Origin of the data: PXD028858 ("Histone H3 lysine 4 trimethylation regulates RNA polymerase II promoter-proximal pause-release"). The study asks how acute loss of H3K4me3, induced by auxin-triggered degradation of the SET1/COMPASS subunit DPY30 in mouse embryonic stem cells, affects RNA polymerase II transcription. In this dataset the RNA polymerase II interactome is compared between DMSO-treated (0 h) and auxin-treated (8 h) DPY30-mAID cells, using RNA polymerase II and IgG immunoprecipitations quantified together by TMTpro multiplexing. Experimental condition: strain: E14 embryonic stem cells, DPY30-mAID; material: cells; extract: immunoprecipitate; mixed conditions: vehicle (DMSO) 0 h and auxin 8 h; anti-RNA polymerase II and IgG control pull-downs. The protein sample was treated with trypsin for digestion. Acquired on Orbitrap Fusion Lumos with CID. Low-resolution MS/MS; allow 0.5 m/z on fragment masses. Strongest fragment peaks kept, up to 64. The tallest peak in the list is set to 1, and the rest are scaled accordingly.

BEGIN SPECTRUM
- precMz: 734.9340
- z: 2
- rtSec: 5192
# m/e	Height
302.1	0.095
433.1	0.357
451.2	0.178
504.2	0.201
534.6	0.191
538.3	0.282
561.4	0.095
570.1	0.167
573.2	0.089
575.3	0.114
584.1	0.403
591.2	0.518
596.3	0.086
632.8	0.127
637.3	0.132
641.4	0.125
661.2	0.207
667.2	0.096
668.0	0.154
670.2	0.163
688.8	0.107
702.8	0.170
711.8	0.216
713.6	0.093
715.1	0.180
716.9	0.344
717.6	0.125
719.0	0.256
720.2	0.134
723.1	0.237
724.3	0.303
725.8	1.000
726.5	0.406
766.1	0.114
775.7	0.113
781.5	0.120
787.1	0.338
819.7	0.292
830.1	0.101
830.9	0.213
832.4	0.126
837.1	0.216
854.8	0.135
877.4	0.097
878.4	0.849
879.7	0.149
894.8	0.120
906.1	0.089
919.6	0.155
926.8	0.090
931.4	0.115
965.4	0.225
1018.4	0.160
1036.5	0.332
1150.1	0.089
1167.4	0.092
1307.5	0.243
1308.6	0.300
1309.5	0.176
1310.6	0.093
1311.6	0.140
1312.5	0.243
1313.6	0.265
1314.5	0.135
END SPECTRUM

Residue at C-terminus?
Lysine, i.e. K.

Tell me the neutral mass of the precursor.
The value is 1467.853 Da, the product of (m/z − 1.00728) and 2.

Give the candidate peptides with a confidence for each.
(+304.21)-QASPGSVSK(+304.21) - 99%

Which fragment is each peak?
y1 (451.2); y2 (538.3); y3 (637.3); y4 (724.3); y5 (781.5); y6 (878.4); y7 (965.4); y8 (1036.5); b1 (433.1); b2 (504.2); b3 (591.2); b6 (832.4); b7 (931.4); b8 (1018.4); b3-H2O (573.2); b4-H2O (670.2); p-H2O^2+ (725.8)

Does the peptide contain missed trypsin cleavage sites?
Missed sites: 0.

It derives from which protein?
Insulin-like growth factor 2 mRNA-binding protein 3 (Igf2bp3, Q9CPN8), residues 182 to 190.

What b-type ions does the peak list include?
b1, b2, b3, b6, b7 and b8.

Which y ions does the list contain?
y1, y2, y3, y4, y5, y6, y7 and y8.